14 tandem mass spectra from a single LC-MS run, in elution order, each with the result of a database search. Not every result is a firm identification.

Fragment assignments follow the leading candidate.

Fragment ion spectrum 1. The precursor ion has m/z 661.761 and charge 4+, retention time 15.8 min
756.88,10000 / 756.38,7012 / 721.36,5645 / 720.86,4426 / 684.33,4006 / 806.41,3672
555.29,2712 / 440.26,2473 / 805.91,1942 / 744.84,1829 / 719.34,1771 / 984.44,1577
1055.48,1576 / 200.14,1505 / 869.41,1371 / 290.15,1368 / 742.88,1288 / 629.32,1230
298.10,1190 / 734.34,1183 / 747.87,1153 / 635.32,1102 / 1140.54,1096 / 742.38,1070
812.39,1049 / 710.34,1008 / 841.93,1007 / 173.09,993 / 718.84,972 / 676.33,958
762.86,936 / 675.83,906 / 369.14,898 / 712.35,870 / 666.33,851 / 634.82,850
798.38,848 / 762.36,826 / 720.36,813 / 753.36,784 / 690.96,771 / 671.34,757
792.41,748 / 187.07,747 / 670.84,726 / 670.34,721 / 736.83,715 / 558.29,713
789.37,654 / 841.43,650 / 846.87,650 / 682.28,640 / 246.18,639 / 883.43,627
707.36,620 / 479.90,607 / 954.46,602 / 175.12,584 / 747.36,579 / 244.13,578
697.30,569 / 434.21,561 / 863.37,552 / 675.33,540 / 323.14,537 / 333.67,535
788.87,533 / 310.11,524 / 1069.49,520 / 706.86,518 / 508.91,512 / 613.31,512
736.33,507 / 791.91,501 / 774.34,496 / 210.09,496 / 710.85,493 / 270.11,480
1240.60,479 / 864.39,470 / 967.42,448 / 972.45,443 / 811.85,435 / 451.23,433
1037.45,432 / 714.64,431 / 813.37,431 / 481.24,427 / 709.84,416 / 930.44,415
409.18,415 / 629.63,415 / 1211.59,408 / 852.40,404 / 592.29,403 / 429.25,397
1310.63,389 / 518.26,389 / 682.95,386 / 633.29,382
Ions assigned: 175.12 y1 | 290.15 y2 | 518.26 y4 | 633.29 y5 | 734.34 y6 | 863.37 y7 | 187.07 b2 | 298.10 b3-H2O | 369.14 b4-H2O
Leading candidate: EGEAAGGDHETES[Phospho]TSDKETDIDDR (prob. 0.35); EGEAAGGDHET[Phospho]ESTSDKETDIDDR (prob. 0.30); EGEAAGGDHETESTS[Phospho]DKETDIDDR (prob. 0.15); EGEAAGGDHETEST[Phospho]SDKETDIDDR (prob. 0.10)

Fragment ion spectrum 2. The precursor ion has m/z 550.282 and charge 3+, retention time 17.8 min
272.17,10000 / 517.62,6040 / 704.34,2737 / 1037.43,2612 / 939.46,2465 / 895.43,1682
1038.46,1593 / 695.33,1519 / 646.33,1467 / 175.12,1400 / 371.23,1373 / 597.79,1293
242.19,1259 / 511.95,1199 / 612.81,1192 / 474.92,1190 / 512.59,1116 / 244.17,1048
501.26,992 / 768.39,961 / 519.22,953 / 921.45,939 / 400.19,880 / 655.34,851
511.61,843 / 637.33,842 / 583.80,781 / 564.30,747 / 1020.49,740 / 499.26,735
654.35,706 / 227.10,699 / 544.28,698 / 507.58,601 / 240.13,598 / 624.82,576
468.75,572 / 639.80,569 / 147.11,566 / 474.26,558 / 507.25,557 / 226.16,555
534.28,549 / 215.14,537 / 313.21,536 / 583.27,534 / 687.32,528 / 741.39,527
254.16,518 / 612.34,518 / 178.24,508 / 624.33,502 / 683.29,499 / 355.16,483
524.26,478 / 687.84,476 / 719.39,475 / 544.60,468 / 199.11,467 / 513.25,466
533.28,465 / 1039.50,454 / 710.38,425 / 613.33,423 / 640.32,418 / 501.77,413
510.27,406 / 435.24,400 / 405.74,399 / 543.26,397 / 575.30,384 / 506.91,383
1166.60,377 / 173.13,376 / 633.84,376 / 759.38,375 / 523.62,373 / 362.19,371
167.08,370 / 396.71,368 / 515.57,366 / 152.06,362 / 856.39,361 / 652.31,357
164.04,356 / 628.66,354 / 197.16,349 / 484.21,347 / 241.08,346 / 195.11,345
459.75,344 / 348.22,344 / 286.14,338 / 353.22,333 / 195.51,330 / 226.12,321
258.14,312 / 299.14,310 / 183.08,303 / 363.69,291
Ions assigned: 175.12 y1 | 272.17 y2 | 1037.43 y8 | 519.22 y8^2 | 583.27 y9^2 | 639.80 y10^2 | 704.34 y11^2 | 768.39 y12^2 | 512.59 y12^3 | 242.19 b2 | 371.23 b3 | 939.46 y8-H3PO4 | 534.28 y9-H3PO4^2 | 655.34 y11-H3PO4^2 | 695.33 y11-H2O^2 | 719.39 y12-H3PO4^2 | 759.38 y12-H2O^2 | 353.22 b3-H2O | 517.62 p-H3PO4^3 | 544.28 p-H2O^3 | 544.60 p-NH3^3 | 199.11 PE-CO internal | 226.16 KP internal | 227.10 PE internal | 240.13 KE-H2O internal | 258.14 KE internal | 355.16 PEQ internal | 484.21 PEQE internal
Leading candidate: IKELKPEQETT[Phospho]PR (prob. 0.90); IKELKPEQET[Phospho]TPR (prob. 0.10)
Bond coverage: 7 of 12

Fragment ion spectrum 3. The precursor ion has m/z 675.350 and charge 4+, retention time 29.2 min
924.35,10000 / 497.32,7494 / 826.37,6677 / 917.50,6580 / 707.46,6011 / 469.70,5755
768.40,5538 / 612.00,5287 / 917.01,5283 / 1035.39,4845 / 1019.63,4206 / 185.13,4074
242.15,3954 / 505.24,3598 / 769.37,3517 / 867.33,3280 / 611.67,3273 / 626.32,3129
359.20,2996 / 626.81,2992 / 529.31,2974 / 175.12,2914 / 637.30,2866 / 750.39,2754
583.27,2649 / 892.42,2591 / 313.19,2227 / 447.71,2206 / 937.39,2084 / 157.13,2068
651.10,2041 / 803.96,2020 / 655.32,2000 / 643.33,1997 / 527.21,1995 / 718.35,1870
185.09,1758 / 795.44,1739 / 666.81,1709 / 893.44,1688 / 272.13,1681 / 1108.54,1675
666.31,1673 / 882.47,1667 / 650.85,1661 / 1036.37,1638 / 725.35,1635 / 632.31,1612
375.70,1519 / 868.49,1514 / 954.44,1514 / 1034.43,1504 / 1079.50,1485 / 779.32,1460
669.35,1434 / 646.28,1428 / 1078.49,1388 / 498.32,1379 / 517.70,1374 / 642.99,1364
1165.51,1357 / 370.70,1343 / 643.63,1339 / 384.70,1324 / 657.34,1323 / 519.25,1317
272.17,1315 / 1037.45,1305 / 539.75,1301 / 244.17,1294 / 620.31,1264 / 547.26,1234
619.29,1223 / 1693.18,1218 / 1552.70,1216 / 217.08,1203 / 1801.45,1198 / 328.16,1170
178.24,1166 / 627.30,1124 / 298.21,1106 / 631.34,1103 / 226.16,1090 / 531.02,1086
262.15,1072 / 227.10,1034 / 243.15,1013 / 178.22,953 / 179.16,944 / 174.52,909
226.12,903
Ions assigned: 175.12 y1 | 272.17 y2 | 497.32 y4 | 707.46 y6 | 1019.63 y9 | 243.15 b3 | 655.32 b7 | 328.16 b7^2 | 768.40 b8 | 384.70 b8^2 | 803.96 y14-H3PO4^2 | 868.49 y15-H3PO4^2 | 917.01 y16-H3PO4^2 | 226.12 b3-NH3 | 637.30 b7-H2O | 750.39 b8-H2O | 375.70 b8-H2O^2 | 650.85 p-H3PO4^4 | 313.19 KPS internal | 651.10 p-H3PO4^4 iso1 | 917.50 y16-H3PO4^2 iso1
Leading candidate: KGGHSSTLPES[Phospho]FENKPSKPIPKPR (prob. 0.90)
Bond coverage: 8 of 23
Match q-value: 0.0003

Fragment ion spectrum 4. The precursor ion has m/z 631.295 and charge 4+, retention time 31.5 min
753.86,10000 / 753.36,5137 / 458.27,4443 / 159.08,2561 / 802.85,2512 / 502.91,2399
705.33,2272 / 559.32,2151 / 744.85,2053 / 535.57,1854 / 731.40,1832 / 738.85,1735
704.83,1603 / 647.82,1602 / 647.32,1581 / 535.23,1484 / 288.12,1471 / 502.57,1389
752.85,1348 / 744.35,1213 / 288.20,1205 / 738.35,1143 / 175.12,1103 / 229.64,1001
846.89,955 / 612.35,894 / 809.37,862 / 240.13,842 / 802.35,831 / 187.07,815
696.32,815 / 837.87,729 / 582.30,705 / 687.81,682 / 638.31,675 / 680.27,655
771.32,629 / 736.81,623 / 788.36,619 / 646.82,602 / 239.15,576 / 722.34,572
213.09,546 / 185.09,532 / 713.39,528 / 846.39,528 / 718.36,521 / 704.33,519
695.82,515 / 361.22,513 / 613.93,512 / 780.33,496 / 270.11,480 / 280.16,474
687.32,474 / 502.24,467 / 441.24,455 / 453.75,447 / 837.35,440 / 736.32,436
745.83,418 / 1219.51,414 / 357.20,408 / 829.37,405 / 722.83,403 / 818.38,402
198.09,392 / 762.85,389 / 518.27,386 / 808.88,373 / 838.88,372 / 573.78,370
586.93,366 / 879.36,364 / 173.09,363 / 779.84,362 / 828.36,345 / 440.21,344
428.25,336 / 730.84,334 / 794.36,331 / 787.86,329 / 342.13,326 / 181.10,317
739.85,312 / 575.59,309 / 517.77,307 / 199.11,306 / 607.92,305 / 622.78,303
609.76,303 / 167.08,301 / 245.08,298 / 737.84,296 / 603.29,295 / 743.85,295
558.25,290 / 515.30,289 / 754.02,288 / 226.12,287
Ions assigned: 175.12 y1 | 361.22 y3 | 458.27 y4 | 229.64 y4^2 | 559.32 y5 | 280.16 y5^2 | 731.40 y7 | 441.24 y4-NH3 | 612.35 y6-H2O | 713.39 y7-H2O | 357.20 y7-H2O^2 | 239.15 b2-H2O | 240.13 b2-NH3 | 185.09 b3-NH3^2 | 440.21 b4-NH3 | 680.27 b12-NH3^2 | 736.81 b13-NH3^2 | 739.85 b14-H3PO4^2
Leading candidate: QKEAGLS[Phospho]QSHDDLSNTTATPSVR (prob. 0.35); QKEAGLSQSHDDLS[Phospho]NTTATPSVR (prob. 0.30); QKEAGLSQS[Phospho]HDDLSNTTATPSVR (prob. 0.15)

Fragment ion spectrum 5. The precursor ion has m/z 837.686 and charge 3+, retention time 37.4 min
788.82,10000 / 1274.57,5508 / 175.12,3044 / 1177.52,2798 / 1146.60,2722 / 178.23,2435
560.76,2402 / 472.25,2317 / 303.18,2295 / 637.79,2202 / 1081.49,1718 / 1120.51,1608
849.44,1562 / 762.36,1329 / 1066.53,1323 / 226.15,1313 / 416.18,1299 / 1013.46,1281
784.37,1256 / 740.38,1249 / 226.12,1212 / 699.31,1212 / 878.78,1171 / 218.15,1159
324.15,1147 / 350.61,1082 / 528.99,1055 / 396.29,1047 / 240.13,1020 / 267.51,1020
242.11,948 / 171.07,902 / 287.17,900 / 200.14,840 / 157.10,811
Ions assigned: 175.12 y1 | 303.18 y3 | 762.36 y7 | 1120.51 y11 | 560.76 y11^2 | 1177.52 y12 | 1274.57 y13 | 637.79 y13^2 | 226.12 APG internal | 240.13 AAP internal
Leading candidate: NTADS[Phospho]PTGEAAAAPGPSSSAC[Carbamidomethyl]LDAGR (prob. 0.50); NT[Phospho]ADSPTGEAAAAPGPSSSAC[Carbamidomethyl]LDAGR (prob. 0.05)

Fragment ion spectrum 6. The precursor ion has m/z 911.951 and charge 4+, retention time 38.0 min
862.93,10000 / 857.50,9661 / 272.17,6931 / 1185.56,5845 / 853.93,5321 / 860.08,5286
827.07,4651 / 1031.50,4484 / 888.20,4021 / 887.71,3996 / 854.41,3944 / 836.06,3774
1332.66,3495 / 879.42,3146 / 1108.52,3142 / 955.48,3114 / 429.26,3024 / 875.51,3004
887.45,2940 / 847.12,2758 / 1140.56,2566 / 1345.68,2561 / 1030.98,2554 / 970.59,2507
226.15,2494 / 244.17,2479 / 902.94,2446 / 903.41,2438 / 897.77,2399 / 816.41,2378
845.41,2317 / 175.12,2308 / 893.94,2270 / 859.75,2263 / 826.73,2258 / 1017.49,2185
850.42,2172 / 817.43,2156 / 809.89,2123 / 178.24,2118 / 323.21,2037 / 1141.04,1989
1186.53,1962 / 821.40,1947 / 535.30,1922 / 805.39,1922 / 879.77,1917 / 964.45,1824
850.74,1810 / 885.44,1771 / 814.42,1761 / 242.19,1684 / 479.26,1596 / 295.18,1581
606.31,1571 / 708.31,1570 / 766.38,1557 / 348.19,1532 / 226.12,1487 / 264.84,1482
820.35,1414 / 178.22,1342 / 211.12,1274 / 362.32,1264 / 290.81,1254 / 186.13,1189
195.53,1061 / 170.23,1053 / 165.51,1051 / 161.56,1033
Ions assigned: 175.12 y1 | 272.17 y2 | 955.48 y8 | 1141.04 y22^2 | 885.44 b9 | 1030.98 b19^2 | 836.06 b24^3 | 859.75 b25^3 | 1345.68 b26^2 | 535.30 y5-H3PO4 | 857.50 y8-H3PO4 | 429.26 y8-H3PO4^2 | 970.59 y9-H3PO4 | 211.12 b2-NH3 | 766.38 b8-H2O | 850.42 b16-NH3^2 | 887.45 p-H3PO4^4 | 323.21 PPK internal | 860.08 b25^3 iso1 | 887.71 p-H3PO4^4 iso1
Leading candidate: ARPSSPSTTWHRPASPC[Carbamidomethyl]PSPGPGHALPPKPPS[Phospho]PR (prob. 0.90)
Bond coverage: 8 of 33
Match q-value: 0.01

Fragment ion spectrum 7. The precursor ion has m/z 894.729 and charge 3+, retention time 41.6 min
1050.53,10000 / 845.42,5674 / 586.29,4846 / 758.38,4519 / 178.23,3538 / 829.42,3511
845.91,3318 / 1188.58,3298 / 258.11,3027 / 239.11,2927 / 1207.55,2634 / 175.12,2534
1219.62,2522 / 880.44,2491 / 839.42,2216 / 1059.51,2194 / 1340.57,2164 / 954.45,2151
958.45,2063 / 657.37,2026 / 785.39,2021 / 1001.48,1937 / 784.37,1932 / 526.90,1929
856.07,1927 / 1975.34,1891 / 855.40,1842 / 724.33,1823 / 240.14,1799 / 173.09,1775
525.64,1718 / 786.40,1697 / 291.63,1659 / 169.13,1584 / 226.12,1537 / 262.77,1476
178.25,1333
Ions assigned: 175.12 y1 | 586.29 y6 | 758.38 y8 | 829.42 y9 | 958.45 y10 | 1059.51 y11 | 258.11 b3-H2O | 240.14 PAA internal
Leading candidate: TSSVVEEHFQGSAS[Phospho]PTEAATPAAGDR (prob. 0.20); TS[Phospho]SVVEEHFQGSASPTEAATPAAGDR (prob. 0.15); TSS[Phospho]VVEEHFQGSASPTEAATPAAGDR (prob. 0.10); T[Phospho]SSVVEEHFQGSASPTEAATPAAGDR (prob. 0.05)

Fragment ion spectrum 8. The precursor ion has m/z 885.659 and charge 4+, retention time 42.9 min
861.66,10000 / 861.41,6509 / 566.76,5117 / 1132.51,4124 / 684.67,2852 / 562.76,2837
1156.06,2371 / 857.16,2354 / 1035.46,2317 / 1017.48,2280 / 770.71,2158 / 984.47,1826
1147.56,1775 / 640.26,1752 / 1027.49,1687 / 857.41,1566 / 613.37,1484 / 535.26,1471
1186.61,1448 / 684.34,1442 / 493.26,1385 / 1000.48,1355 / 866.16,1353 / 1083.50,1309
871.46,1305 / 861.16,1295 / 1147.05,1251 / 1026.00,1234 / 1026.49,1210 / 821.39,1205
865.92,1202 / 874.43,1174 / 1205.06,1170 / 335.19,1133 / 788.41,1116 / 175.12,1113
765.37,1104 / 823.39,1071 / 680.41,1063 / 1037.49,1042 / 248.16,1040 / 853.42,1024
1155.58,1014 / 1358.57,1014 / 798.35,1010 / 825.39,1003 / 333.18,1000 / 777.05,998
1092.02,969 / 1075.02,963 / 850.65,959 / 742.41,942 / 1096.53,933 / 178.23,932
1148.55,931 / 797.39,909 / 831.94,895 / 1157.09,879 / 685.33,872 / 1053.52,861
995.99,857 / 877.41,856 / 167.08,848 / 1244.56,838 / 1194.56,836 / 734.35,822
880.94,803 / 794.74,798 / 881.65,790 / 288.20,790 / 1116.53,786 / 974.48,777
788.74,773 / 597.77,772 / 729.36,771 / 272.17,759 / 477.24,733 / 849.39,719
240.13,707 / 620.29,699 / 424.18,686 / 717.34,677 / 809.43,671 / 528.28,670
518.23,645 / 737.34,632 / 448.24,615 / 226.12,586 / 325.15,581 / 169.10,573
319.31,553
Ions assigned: 248.16 y2 | 335.19 y3 | 493.26 y5 | 823.39 y8 | 1035.46 y10 | 518.23 y10^2 | 1132.51 y11 | 566.76 y11^2 | 1017.48 b18^2 | 333.18 b6-H3PO4^2 | 424.18 b7-NH3^2 | 562.76 b11-H3PO4^2 | 1026.00 b19-H3PO4^2 | 1155.58 b21-H3PO4^2 | 1244.56 b22-NH3^2 | 861.16 p-H3PO4^4 | 640.26 PPDNTD internal
Leading candidate: RERPGS[Phospho]TGEGDLVSLRENDMKPPDNTDSASTK (prob. 0.75); RERPGST[Phospho]GEGDLVSLRENDMKPPDNTDSASTK (prob. 0.10)

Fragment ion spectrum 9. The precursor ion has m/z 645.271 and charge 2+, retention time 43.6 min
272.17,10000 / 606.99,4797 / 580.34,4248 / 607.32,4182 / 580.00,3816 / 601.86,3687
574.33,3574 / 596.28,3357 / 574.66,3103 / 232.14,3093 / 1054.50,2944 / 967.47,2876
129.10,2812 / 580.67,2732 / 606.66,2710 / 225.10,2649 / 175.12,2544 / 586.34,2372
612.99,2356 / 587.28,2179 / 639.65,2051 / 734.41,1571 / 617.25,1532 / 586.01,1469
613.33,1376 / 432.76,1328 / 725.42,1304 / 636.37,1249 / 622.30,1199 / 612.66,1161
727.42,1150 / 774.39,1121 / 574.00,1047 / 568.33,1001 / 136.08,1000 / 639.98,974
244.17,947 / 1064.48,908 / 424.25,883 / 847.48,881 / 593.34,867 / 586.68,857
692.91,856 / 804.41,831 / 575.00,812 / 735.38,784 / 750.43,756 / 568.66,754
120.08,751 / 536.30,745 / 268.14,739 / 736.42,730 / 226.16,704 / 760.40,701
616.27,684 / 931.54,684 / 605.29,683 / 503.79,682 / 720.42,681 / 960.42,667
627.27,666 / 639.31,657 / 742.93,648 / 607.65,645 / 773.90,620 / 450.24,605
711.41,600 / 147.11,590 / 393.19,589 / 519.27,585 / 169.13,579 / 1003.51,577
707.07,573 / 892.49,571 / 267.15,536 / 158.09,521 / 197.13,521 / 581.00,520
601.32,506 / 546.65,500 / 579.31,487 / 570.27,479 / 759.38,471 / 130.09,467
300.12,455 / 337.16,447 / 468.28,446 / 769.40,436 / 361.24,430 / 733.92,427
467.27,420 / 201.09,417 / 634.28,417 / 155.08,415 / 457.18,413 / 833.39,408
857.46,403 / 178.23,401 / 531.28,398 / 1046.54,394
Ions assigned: 175.12 y1 | 232.14 y2 | 622.30 y6 | 735.38 y7 | 225.10 b2 | 158.09 y1-NH3 | 967.47 y9-H3PO4 | 1054.50 y10-H3PO4 | 457.18 b4-H3PO4 | 960.42 b9-H3PO4 | 596.28 p-H3PO4^2 | 120.08 imm. F | 136.08 imm. Y
Leading candidate: HSYS[Phospho]LGFADGR (prob. 0.99)
Bond coverage: 5 of 10
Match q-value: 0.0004

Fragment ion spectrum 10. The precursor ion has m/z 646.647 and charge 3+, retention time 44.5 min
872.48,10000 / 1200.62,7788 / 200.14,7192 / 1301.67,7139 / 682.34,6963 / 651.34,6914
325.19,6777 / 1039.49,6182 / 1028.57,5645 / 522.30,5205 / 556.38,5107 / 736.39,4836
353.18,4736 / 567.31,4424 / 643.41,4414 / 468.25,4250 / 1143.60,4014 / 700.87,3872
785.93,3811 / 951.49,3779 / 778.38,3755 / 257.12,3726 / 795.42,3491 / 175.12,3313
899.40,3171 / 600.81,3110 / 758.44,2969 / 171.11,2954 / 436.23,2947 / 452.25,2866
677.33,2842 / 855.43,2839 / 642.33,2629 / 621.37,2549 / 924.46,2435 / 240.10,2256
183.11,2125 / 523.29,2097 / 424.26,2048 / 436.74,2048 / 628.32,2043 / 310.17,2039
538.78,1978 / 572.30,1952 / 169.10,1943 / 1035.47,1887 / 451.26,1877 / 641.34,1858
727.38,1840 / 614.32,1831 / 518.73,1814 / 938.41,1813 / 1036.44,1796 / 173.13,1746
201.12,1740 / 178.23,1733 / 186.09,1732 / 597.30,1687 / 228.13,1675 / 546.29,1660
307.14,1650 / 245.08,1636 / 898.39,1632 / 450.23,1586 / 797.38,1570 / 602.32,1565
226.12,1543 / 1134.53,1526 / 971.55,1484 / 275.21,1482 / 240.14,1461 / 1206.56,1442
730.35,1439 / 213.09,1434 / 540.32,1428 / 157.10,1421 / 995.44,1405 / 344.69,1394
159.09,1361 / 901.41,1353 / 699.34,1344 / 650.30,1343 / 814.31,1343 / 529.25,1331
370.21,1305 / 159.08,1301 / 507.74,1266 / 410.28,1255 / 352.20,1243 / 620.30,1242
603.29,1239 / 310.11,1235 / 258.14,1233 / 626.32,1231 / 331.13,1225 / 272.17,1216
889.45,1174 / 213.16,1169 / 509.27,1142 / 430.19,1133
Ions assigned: 310.17 y2 | 468.25 y4 | 567.31 y5 | 682.34 y6 | 795.42 y7 | 924.46 y8 | 1039.49 y9 | 620.30 y11^2 | 507.74 b8^2 | 450.23 y4-H2O | 344.69 b6-H3PO4^2
Leading candidate: FKKS[Phospho]QSIDEIDVGTYK (prob. 0.60); FKKSQS[Phospho]IDEIDVGTYK (prob. 0.30)

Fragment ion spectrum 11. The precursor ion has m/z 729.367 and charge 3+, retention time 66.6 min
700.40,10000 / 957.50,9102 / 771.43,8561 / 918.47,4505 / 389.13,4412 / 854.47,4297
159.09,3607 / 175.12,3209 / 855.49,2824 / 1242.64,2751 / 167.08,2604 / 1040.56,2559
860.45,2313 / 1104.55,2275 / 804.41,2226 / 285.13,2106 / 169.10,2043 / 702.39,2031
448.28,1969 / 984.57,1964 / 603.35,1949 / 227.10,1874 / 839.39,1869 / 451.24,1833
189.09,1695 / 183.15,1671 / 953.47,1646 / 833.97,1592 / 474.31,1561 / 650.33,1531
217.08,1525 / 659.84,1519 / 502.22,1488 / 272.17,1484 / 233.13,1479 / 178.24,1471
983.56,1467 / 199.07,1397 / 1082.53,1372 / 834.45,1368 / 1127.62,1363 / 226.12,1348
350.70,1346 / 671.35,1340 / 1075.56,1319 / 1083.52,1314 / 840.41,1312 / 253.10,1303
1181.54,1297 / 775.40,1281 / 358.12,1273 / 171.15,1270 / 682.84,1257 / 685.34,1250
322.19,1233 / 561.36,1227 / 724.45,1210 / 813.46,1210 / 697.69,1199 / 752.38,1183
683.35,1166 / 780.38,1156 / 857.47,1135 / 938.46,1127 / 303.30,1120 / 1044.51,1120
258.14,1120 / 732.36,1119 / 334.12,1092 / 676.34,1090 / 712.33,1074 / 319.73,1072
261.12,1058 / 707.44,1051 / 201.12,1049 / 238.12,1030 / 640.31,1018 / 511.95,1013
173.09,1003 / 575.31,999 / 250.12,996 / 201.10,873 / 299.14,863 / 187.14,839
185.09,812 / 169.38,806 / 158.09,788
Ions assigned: 175.12 y1 | 474.31 y4 | 603.35 y5 | 700.40 y6 | 350.70 y6^2 | 771.43 y7 | 918.47 y8 | 1104.55 y9 | 682.84 y11^2 | 1082.53 b9 | 158.09 y1-NH3 | 854.47 y8-CH4SO | 1040.56 y9-CH4SO | 724.45 b7-H3PO4 | 804.41 b7-H2O | 451.24 b8-H2O^2 | 984.57 b9-H3PO4 | 957.50 b17-H3PO4^2 | 258.14 VGT internal | 159.09 imm. W
Leading candidate: RKS[Phospho]LVGTPYWM[Oxidation]APEVISR (prob. 0.50); RKSLVGT[Phospho]PYWM[Oxidation]APEVISR (prob. 0.35)

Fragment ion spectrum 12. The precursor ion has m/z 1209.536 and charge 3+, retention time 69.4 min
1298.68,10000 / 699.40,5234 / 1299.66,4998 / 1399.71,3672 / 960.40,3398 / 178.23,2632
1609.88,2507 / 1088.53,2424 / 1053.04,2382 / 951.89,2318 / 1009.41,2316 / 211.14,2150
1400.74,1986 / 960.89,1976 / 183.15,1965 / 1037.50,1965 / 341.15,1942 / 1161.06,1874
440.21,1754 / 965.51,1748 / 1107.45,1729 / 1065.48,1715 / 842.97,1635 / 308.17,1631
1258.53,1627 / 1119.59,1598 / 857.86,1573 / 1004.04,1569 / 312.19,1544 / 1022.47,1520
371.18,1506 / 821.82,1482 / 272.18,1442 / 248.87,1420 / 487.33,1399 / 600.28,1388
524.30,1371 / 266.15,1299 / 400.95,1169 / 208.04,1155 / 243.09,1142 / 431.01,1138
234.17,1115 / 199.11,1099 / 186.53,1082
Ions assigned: 487.33 y4 | 699.40 y6 | 1088.53 y9 | 1298.68 y11 | 1399.71 y12 | 1609.88 y14 | 308.17 b3 | 821.82 b14^2 | 1037.50 b10-H3PO4 | 960.40 b17-H3PO4^2 | 1065.48 b19-H3PO4^2 | 312.19 PIT internal | 341.15 QPD internal | 371.18 PLC[Carbamidomethyl] internal | 440.21 PDQV internal | 600.28 PLC[Carbamidomethyl]TQ internal
Leading candidate: GIHNFRAS[Phospho]GDYDNDC[Carbamidomethyl]TNPITPLC[Carbamidomethyl]TQPDQVIK (prob. 0.75); GIHNFRASGDY[Phospho]DNDC[Carbamidomethyl]TNPITPLC[Carbamidomethyl]TQPDQVIK (prob. 0.10)

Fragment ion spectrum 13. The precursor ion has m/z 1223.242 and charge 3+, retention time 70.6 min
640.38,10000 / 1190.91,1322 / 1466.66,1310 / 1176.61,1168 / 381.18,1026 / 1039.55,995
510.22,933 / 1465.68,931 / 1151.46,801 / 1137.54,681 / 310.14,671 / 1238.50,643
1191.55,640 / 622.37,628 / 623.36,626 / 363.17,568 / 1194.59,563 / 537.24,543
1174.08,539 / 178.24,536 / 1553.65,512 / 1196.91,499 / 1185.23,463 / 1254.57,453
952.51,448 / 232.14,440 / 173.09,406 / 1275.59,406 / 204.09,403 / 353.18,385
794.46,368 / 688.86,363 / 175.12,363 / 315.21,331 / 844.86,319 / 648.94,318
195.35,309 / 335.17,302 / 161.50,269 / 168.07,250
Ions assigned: 175.12 y1 | 232.14 y2 | 640.38 y6 | 1137.54 y11 | 310.14 b3 | 381.18 b4 | 510.22 b5 | 1151.46 b12 | 1238.50 b13 | 1553.65 b16 | 622.37 y6-H2O | 623.36 y6-NH3 | 794.46 y8-H3PO4 | 952.51 y10-H3PO4 | 1039.55 y11-H3PO4 | 1176.61 y12-H3PO4 | 688.86 y14-H3PO4^2 | 363.17 b4-H2O | 1465.68 b30-H3PO4^2 | 353.18 a4 | 173.09 TA internal
Leading candidate: [Gln->pyro-Glu]-QPTAEGSGSDTHSVESLTAQNLSLHSGTAT[Phospho]PPLTGR (prob. 0.70); [Gln->pyro-Glu]-QPTAEGSGSDTHSVESLTAQNLSLHS[Phospho]GTATPPLTGR (prob. 0.10); [Gln->pyro-Glu]-QPTAEGSGSDTHSVESLTAQNLSLHSGT[Phospho]ATPPLTGR (prob. 0.10)

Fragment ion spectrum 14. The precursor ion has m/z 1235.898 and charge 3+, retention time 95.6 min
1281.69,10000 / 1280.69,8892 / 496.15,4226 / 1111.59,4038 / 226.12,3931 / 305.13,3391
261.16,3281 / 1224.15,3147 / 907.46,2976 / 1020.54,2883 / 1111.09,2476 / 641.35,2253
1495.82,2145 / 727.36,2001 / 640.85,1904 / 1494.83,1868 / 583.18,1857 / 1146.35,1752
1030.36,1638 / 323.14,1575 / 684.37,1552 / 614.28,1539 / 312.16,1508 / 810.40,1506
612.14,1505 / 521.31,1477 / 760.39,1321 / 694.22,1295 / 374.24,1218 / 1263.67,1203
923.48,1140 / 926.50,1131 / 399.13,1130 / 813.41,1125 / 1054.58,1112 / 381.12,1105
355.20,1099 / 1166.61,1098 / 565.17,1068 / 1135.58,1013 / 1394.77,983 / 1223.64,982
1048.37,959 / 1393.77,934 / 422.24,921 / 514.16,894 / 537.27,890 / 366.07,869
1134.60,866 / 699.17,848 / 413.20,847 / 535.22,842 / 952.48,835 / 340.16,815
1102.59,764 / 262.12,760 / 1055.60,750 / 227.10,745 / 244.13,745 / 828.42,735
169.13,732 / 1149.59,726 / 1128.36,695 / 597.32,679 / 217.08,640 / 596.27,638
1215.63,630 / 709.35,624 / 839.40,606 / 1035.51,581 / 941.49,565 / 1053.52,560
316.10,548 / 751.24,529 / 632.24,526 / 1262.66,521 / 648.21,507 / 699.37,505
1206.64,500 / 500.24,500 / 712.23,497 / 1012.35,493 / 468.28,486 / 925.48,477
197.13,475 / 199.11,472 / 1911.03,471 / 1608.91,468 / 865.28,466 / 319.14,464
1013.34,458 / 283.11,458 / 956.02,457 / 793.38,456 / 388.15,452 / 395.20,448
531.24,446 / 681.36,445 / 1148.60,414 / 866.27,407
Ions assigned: 261.16 y2 | 374.24 y3 | 521.31 y4 | 684.37 y5 | 813.41 y6 | 926.50 y7 | 1280.69 y10 | 640.85 y10^2 | 1393.77 y11 | 1494.83 y12 | 1111.09 y19^2 | 1223.64 y21^2 | 366.07 b3 | 612.14 b5 | 699.17 b6 | 1146.35 b10 | 244.13 y2-NH3 | 1166.61 y9-NH3 | 1263.67 y10-NH3 | 1102.59 y19-NH3^2 | 399.13 b4-H3PO4 | 514.16 b5-H3PO4 | 1048.37 b10-H3PO4 | 312.16 PVD internal | 319.14 GNF internal | 340.16 NPQ internal | 355.20 PEK internal | 388.15 SEGN internal | 413.20 PVDT internal | 422.24 PQPV internal | 468.28 IPEK internal | 500.24 PVDTS internal | 537.27 PQPVD internal | 597.32 PEKLE internal | 614.28 PVDTSN internal | 760.39 PEKLEY internal | 641.35 y10^2 iso1 | 1111.59 y19^2 iso1 | 1281.69 y10 iso1 | 1394.77 y11 iso1 | 1495.82 y12 iso1
Leading candidate: [Gln->pyro-Glu]-QS[Phospho]SMDSEGNFNPQPVDTSNITIPEKLEYFINK (prob. 0.55); [Gln->pyro-Glu]-QSS[Phospho]MDSEGNFNPQPVDTSNITIPEKLEYFINK (prob. 0.45)

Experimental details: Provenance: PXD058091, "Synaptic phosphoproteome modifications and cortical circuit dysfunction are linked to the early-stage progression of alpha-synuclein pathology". The sample material stems from Mus musculus. Enzyme used for proteolysis: trypsin. Run on Orbitrap Fusion Lumos, fragmented with HCD.